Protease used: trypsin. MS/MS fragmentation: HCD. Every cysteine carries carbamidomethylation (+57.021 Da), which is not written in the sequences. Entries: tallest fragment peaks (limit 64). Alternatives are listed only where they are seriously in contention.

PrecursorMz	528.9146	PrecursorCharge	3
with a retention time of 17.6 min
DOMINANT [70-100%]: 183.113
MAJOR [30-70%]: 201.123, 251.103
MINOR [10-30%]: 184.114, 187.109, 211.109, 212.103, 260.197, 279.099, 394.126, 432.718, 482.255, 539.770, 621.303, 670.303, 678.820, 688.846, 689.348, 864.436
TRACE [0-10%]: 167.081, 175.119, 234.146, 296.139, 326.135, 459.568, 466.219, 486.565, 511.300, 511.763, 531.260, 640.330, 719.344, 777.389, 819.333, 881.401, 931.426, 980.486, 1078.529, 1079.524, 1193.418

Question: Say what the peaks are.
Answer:
260.197: y(2) +LK
511.300: y(4) +NH
777.389: y(6) +HE
864.436: y(7) +S
432.718: y(7)++
482.255: y(8)++ +V
1078.529: y(9) +D
539.770: y(9)++
621.303: y(10)++ +Y
678.820: y(11)++ +D
531.260: y(9)-NH3++
670.303: y(11)-NH3++
719.344: y(12)-H2O++
211.109: b(2)-H2O
326.135: b(3)-H2O
201.123: a(2)
187.109: int(VS)
251.103: int(DY-CO)
279.099: int(DY)
394.126: int(DYD)

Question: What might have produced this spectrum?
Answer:
  EVDYDVSHENHLK	99%